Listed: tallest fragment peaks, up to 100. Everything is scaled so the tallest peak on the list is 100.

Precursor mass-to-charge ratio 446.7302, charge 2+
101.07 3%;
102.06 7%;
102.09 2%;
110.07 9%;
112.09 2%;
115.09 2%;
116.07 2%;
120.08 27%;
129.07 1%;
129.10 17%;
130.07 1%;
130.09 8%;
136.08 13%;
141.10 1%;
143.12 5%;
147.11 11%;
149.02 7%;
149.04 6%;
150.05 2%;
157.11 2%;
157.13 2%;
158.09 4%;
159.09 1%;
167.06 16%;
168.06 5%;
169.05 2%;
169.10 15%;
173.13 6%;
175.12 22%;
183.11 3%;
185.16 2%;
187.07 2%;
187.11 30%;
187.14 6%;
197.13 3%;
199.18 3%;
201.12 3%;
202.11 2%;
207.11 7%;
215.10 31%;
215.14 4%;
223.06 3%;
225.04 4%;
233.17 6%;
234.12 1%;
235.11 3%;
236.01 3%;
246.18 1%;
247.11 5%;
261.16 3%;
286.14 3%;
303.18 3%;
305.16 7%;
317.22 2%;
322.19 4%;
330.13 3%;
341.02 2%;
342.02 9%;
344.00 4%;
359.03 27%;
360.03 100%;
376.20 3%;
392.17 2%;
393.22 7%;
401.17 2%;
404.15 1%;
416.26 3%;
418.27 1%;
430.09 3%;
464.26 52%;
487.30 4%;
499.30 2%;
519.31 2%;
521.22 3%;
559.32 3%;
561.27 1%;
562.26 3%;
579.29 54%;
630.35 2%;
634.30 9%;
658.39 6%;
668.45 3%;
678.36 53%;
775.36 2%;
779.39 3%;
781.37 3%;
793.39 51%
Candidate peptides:
  VDVDAAFR (confidence 0.99)
Chemical formula: C39H61N11O13; Calculated mass: 891.4450 Da; Precursor mass error: +0.9 ppm; Share of listed intensity explained: 47%; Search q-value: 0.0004; Protein match: Metacaspase-2 (MCA2, Q585F3); Species: Trypanosoma brucei; Measured neutral mass: 891.446 Da; Stretches of unproven order: none
Peak annotations:
  112.09 imm(R-NH3)
  120.08 imm(F)
  157.11 y1-H2O
  158.09 y1-NH3
  175.12 y1
  187.07 int. DA
  187.11 a2
  215.10 b2
  305.16 y2-NH3
  322.19 y2
  330.13 int. DVD
  376.20 y3-NH3
  393.22 y3
  401.17 int. DVDA
  464.26 y4
  562.26 y5-NH3
  579.29 y5
  678.36 y6
  793.39 y7

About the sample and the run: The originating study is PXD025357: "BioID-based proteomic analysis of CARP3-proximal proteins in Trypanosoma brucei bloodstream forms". The origin of the sample is Trypanosoma brucei. Sample conditions: material: cells; time: bloodstream form. Digestion: trypsin. Data acquired on Q Exactive. Multiply charged fragments may be listed at their singly charged m/z, since the data were charge-deconvoluted.